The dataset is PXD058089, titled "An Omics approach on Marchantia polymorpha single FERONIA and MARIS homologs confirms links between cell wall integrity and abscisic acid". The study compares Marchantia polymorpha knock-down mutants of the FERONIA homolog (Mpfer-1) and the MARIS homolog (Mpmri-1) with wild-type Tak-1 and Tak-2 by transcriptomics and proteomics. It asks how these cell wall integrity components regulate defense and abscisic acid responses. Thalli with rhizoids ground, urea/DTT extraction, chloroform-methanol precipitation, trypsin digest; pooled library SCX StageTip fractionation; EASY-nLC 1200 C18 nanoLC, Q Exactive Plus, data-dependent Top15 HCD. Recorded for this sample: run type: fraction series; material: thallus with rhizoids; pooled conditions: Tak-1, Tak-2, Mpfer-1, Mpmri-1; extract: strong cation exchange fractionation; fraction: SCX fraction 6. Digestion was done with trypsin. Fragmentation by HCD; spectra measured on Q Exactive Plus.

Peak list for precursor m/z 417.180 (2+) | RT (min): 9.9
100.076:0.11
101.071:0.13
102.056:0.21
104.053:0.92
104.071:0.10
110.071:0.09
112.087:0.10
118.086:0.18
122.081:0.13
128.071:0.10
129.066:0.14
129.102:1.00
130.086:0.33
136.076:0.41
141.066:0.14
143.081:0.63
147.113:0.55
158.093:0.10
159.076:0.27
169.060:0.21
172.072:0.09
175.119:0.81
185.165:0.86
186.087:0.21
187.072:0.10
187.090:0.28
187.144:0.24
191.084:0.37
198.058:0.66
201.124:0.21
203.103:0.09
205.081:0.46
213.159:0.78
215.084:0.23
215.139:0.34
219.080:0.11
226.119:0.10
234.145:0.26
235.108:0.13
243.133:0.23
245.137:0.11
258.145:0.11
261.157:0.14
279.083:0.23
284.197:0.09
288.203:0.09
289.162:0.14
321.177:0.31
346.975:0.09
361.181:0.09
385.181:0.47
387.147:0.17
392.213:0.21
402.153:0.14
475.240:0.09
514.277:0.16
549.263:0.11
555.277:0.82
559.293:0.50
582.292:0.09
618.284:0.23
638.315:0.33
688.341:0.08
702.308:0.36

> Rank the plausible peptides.
1) MM(ox)YASSK [highly likely]
2) M(ox)MYASSK [less likely]
Too few site-determining ions to place the modification firmly.

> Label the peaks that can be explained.
y1+ at 147.11, y2+ at 234.15, y3+ at 321.18, y4+ at 392.21, y5+ at 555.28, y6+ at 702.31, b2+ at 279.08, y1-H2O+ at 129.10, y1-NH3+ at 130.09, y6-CH4SO+ at 638.32, b2-CH4SO+ at 215.08, prec-CH4SO++ at 385.18, M immonium at 104.05, Y immonium at 136.08

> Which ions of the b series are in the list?
b2.